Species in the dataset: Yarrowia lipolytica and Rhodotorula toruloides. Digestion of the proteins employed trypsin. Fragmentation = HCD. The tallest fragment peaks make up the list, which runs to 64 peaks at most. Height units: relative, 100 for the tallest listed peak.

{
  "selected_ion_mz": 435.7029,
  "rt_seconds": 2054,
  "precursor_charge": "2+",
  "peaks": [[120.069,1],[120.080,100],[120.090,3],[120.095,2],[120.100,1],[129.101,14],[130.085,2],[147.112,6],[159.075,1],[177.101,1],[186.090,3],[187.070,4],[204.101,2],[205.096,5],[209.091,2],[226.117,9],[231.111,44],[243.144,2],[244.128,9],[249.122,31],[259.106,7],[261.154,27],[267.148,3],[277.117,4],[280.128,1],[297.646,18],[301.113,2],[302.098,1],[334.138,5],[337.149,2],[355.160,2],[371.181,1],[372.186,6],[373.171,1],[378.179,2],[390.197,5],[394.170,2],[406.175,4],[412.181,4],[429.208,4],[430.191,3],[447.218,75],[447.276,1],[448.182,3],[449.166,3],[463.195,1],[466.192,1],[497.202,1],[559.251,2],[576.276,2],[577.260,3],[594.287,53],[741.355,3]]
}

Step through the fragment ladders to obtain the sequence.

Converting the precursor at m/z 435.7029 (2+) to neutral mass gives 869.391 Da.

Starting from water plus a proton (19.018), the y series reads from the C-terminus:
y1 147.112: +128.094 = K
y2 261.154: +114.042 = N
y3 390.197: +129.043 = E
y4 447.218: +57.021 = G
y5 594.287: +147.069 = F
y6 741.355: +147.068 = F
MH+ minus the last y ion: 129.04 = E

Peptide: EFFGENK | calculated mass: 869.392 Da.

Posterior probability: 0.99
Peak identities:
m/z 120.080: imm F
m/z 129.101: y1-18
m/z 130.085: y1-17
m/z 147.112: y1
m/z 159.075: GE-28 internal
m/z 177.101: FG-28 internal
m/z 187.070: GE internal
m/z 205.096: FG internal
m/z 243.144: y2-18
m/z 244.128: y2-17
m/z 249.122: a2
m/z 259.106: b2-18
m/z 261.154: y2
m/z 277.117: b2
m/z 297.646: y5^2
m/z 301.113: GEN internal
m/z 334.138: FGE internal
m/z 371.181: y6^2
m/z 372.186: y3-18
m/z 373.171: y3-17
m/z 390.197: y3
m/z 406.175: b3-18
m/z 429.208: y4-18
m/z 430.191: y4-17
m/z 447.218: y4
m/z 448.182: FGEN internal
m/z 463.195: b4-18
m/z 576.276: y5-18
m/z 577.260: y5-17
m/z 594.287: y5
m/z 741.355: y6